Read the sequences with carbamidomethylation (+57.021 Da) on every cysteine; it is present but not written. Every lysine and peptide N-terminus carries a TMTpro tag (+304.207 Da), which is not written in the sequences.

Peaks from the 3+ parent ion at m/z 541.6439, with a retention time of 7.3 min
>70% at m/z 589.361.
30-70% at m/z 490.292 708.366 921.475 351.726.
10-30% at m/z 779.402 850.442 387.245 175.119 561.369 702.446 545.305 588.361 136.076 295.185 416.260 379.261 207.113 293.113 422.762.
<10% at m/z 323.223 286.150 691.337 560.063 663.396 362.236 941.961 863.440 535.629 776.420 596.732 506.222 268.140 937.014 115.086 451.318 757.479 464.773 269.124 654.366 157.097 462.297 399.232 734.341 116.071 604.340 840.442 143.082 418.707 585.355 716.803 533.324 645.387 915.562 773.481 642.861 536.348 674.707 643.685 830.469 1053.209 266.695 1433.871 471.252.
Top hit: GQVLAAAYELQR, 99%
Mods: only the fixed ones; Error: -0.8 ppm; Share of listed intensity explained: 60%; Organism: Homo sapiens; Observed mass: 1621.910 Da; Residues whose order the peaks leave open: L10-Q11
Peak labels: 115.086 [internal AA-CO]; 136.076 [imm Y]; 143.082 [internal AA]; 175.119 [y1]; 286.150 [y2-NH3]; 293.113 [internal YE]; 362.236 [b1]; 399.232 [y3-NH3]; 416.260 [y3]; 462.297 [a2]; 490.292 [b2]; 545.305 [y4]; 561.369 [a3]; 589.361 [b3]; 691.337 [y5-NH3]; 702.446 [b4]; 708.366 [y5]; 773.481 [b5]; 779.402 [y6]; 850.442 [y7]; 915.562 [b7]; 921.475 [y8]

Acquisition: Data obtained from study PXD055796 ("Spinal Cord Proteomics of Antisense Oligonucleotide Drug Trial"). Sample organism: Homo sapiens. Experimental condition: run type: fraction series; material: spinal cord tissue; extract: high-pH reversed-phase peptide fraction; fraction: 87. Protein digestion was performed with trypsin. Data were collected with HCD fragmentation on Orbitrap Astral.